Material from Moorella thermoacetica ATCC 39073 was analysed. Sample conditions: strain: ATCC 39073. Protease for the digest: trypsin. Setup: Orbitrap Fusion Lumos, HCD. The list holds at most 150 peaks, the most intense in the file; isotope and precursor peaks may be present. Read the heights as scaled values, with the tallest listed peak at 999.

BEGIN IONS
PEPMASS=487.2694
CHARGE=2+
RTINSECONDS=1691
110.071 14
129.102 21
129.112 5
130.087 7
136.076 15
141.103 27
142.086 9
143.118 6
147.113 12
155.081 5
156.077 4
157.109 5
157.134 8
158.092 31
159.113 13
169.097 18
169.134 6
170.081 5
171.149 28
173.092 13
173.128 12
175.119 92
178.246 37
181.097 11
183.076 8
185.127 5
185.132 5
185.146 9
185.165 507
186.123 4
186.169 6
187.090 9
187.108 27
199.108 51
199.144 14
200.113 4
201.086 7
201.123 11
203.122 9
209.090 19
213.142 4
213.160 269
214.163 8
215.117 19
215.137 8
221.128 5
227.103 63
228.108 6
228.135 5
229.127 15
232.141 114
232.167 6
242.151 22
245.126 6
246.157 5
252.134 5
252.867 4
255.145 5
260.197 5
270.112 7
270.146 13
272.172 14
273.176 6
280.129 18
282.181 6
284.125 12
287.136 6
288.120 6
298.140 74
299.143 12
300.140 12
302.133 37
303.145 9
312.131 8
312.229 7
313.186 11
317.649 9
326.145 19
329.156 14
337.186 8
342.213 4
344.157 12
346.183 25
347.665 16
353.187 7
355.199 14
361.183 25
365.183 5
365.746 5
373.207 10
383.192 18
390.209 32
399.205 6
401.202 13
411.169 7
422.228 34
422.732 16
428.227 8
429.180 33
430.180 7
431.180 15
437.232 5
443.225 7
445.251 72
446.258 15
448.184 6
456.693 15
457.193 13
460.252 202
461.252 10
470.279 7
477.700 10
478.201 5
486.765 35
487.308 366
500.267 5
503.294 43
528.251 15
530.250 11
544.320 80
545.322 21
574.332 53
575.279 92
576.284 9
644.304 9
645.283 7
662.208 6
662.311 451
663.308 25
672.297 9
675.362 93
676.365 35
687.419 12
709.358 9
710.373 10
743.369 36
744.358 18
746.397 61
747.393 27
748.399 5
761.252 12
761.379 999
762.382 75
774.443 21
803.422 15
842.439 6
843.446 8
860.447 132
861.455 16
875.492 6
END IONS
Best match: IVVSDVEGR [0.65]; LVVSDVEGR [0.35]
These differ only by I and L, which have the same mass.
Observed mass: 972.524 Da
Fragment matches, assuming the first: immonium R at 129.112; y1-18 at 157.109; y1-17 at 158.092; internal VS-28 at 159.113; internal VS-18 at 169.097; internal VV-28 at 171.149; y1 at 175.119; a2 at 185.165; a2 iso1 at 186.169; internal VS at 187.108; internal VV at 199.144; b2 at 213.160; b2 iso1 at 214.163; y2 at 232.141; internal VSD-18 at 284.125; internal VSD at 302.133; b3 at 312.229; y3-17 at 344.157; y3 at 361.183; internal SDVE at 431.180; y4-17 at 443.225; y4 at 460.252; y4 iso1 at 461.252; y5 at 575.279; y5 iso1 at 576.284; y6-18 at 644.304; y6-17 at 645.283; y6 at 662.311; y7-18 at 743.369; y7-17 at 744.358; y7 at 761.379; y7 iso1 at 762.382; y8-18 at 842.439; y8 at 860.447; y8 iso1 at 861.455
Looks chimeric with: EASLALGASR, 2+, precursor 487.77. Ions: b2 at 201.086; b3 at 288.120; y4 at 390.209; b4 at 401.202; y5 at 503.294; y6 at 574.332; y7 at 687.419; y8 at 774.443